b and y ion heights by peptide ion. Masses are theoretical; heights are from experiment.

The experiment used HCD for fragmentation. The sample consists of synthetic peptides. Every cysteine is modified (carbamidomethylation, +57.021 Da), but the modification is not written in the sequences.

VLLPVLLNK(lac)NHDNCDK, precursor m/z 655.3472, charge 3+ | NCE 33
147.113 34 y1
213.160 100 b2
262.140 11 y2
268.610 6 y4^2+
423.297 9 b4

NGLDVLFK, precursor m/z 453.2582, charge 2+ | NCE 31
147.113 63 y1
172.072 30 b2
285.156 16 b3
294.181 60 y2
400.183 2 b4
407.265 42 y3
499.251 1 b5
506.334 28 y4
612.335 3 b6
621.361 100 y5
734.445 37 y6
791.466 34 y7

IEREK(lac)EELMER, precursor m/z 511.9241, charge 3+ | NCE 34
175.119 58 y1
218.105 2 y3^2+
243.134 11 b2
274.647 2 y4^2+
304.162 20 y2
364.701 7 b5^2+
399.235 7 b3
429.222 5 b6^2+
435.202 66 y3
528.278 9 b4
548.286 58 y4
550.285 5 b8^2+
646.319 37 y9^2+
677.329 41 y5
710.840 100 y10^2+
728.394 21 b5
806.371 21 y6
857.436 26 b6
986.479 30 b7
1006.487 3 y7
1135.530 3 y8

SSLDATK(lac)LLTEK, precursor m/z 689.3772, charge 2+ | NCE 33
147.113 33 y1
175.071 32 b2
276.155 14 y2
288.155 7 b3
377.203 61 y3
403.182 14 b4
474.219 5 b5
490.287 33 y4
603.371 33 y5
803.487 37 y6
904.535 55 y7
975.572 50 y8
1090.599 100 y9
1203.683 15 y10

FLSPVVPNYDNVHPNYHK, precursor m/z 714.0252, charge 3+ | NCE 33
147.113 13 y1
261.160 59 b2
348.192 20 b3
447.235 6 y3
504.754 3 y8^2+
544.313 2 b5
561.278 7 y4
562.268 5 y9^2+
643.799 8 y10^2+
658.331 87 y5
700.821 11 y11^2+
749.347 100 y12^2+
795.390 25 y6
798.881 19 y13^2+
894.458 5 y7
896.942 4 y15^2+
940.458 4 y16^2+
1008.501 15 y8
1123.528 12 y9
1286.591 10 y10
1400.634 9 y11
1497.687 58 y12
1596.755 4 y13

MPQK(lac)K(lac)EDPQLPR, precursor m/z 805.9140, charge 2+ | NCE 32
175.119 39 y1
229.101 7 b2
272.172 37 y2
385.256 3 y3
443.721 2 b6^2+
513.314 10 y4
527.780 1 y8^2+
557.275 19 b4
610.367 100 y5
627.838 3 y9^2+
691.867 4 y10^2+
725.394 16 y6
740.394 19 y11^2+
757.391 6 b5
854.437 28 y7
886.434 6 b6
1001.461 11 b7
1054.553 27 y8
1098.514 1 b8
1254.669 25 y9
1382.727 10 y10
1479.780 4 y11

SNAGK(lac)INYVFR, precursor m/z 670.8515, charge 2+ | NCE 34
175.119 24 y1
202.082 62 b2
273.119 20 b3
322.187 21 y2
330.141 9 b4
421.256 15 y3
506.285 1 y7^2+
530.257 6 b5
584.319 18 y4
698.362 72 y5
811.446 100 y6
1011.562 25 y7
1068.584 80 y8
1139.621 46 y9

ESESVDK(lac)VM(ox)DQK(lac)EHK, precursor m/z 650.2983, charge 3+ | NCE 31
147.113 100 y1
217.082 43 b2
284.172 38 y2
346.124 8 b3
413.214 15 y3
433.157 8 b4
502.229 16 y7^2+
551.763 9 y8^2+
613.330 18 y4
651.822 64 y9^2+
709.335 66 y10^2+
741.389 19 y5
758.869 36 y11^2+
802.385 46 y12^2+
856.416 31 y6
866.907 6 y13^2+
910.423 9 y14^2+
946.436 7 b8
1003.451 30 y7
1093.472 2 b9
1302.636 2 y9

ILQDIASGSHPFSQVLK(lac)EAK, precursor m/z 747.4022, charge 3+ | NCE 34
147.113 92 y1
218.150 59 y2
227.175 48 b2
470.261 25 b4
547.309 42 y4
660.393 17 y5
793.912 29 y14^2+
829.431 52 y15^2+
943.486 30 y17^2+
974.552 21 y8
1007.516 42 y18^2+
1218.673 100 y10